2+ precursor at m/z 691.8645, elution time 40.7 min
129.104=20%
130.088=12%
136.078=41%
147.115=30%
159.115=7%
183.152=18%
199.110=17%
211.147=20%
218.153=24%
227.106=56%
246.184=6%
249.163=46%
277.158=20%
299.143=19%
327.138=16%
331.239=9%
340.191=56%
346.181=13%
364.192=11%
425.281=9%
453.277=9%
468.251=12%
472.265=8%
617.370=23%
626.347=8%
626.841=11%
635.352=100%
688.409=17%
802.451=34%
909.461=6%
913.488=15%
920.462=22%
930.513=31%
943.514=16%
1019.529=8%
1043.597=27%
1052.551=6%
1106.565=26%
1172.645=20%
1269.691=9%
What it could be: {"LYSVSDC(+57.02)QAIVK": "probable"}
Formula: C60H99N15O20S | Calculated mass: 1381.6912 Da | Bonds covered: 5 of 11 | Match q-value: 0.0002
Peak identities:
129.104 → y1-H2O
130.088 → y1-NH3
136.078 → imm(Y)
147.115 → y1
246.184 → y2
249.163 → a2
277.158 → b2
346.181 → b3-H2O
364.192 → b3
920.462 → y8
1019.529 → y9
1106.565 → y10

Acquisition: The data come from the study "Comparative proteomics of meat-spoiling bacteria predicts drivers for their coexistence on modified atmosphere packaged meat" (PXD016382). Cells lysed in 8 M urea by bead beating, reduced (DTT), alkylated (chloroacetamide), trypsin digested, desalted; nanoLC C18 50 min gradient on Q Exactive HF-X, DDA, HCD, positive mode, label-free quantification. Experimental condition: material: bacterial cells; medium: meat simulation medium; time: exponential growth phase. Cleaved with trypsin. Instrument and fragmentation method: Q Exactive HF-X, HCD.